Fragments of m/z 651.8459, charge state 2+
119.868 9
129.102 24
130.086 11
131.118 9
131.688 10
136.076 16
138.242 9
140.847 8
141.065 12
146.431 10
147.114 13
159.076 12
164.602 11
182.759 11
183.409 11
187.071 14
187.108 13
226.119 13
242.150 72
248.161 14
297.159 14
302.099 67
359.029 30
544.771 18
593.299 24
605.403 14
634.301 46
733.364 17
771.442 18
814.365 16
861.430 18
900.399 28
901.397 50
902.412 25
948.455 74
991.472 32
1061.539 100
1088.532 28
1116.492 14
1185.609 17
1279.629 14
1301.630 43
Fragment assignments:
  634.301 y(5)
  733.364 y(6)
  861.430 y(7)
  948.455 y(8)
  1061.539 y(9)
  242.150 b(2)
What it could be:
* IQLSQVGEC[+57.0215]LR (firm)
Modifications: carbamidomethylation on C9; Precursor error: +0.8 ppm; Intensity explained: 33%; Bonds covered: 5 of 10; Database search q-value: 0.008; Species: Drosophila melanogaster; Precursor neutral mass: 1301.677 Da; Residues the ladder does not order: I1-Q2, G7-R11

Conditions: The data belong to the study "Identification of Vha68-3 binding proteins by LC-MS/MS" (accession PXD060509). The sample comes from Drosophila melanogaster. Recorded for this sample: strain: S2 cell line; material: cells; extract: anti-HA immunoprecipitate, in-gel digest. Protease for the digest: trypsin. Data acquired on Orbitrap Fusion Lumos. Processing: isotope clusters collapsed and converted to charge 1; other peaks left as measured.